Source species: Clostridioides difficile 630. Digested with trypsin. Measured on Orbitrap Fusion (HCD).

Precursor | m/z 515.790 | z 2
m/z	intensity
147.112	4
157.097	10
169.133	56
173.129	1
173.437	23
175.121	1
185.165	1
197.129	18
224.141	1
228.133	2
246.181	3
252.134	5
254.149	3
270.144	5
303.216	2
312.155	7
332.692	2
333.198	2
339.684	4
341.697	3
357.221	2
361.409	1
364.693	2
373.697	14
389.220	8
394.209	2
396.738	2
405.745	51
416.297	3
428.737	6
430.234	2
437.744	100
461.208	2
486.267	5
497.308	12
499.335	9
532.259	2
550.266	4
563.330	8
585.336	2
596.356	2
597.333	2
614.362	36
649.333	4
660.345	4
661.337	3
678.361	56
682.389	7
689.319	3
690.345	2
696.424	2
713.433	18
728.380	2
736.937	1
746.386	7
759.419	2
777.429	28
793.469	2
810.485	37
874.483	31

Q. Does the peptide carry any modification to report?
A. Yes, the peptide is modified: oxidation on M6.

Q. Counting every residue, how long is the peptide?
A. 9 residues long.

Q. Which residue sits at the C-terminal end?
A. Lysine (K).

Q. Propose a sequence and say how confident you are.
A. GVPVDM(ox)LRK
Confidence: very high, 99%

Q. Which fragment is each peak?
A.
437.744  y7++
678.361  y5
169.133  internal-VP-CO
405.745  y7-CH4SO++
810.485  y7-CH4SO
614.362  y5-CH4SO
874.483  y7
777.429  y6
197.129  internal-VP
713.433  y6-CH4SO
157.097  b2
499.335  y4-CH4SO
563.330  y4
389.220  y6++
312.155  internal-PVD
428.737  y7-H2O++
147.112  y1
660.345  y5-H2O
339.684  y5++
661.337  y5-NH3
416.297  y3
254.149  b3
303.216  y2
759.419  y6-H2O
728.380  internal-PVDM(ox)LR
357.221  y6-CH4SO++

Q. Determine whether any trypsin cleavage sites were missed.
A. 1 altogether: after R8.